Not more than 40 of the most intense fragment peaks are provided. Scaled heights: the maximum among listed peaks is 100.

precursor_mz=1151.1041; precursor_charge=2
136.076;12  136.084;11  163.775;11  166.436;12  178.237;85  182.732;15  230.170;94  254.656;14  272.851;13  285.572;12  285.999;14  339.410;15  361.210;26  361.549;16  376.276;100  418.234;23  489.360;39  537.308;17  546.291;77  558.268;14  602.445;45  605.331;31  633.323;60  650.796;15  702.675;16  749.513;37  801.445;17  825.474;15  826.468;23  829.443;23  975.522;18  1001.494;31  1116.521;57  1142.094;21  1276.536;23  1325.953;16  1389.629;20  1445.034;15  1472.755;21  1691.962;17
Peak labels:
136.076	Imm-Y
230.170	whole tag
361.210	b1+
376.276	y1+
418.234	b2+
489.360	y2+
537.308	internal LYFL
546.291	b3+
602.445	y3+
605.331	a4+
633.323	b4+
749.513	y4+
801.445	a6+
829.443	b6+
1001.494	b8+
1116.521	b9+
1142.094	precursor-H2O++
1389.629	b11+
1472.755	y10+
Candidate: [TMT6plex]-MGQSPVGDDC[Carbamidomethyl]LYFLLK[TMT6plex] [99%]
Modified residues: a TMT 6/10/11-plex tag on the N-terminus, carbamidomethylation on C10 and a TMT 6/10/11-plex tag on K16; Theoretical neutral mass: 2300.1951 Da; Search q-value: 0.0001; Protein: Nicotinamide N-methyltransferase (NNMT, A0ABI7ZDY4); Position in protein: 27-42

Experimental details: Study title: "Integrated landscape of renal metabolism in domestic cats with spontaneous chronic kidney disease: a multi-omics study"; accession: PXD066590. The sample derives from Felis catus. The sample: material: kidney medulla. Protein digestion was performed with trypsin. The instrument used was Orbitrap Fusion Lumos.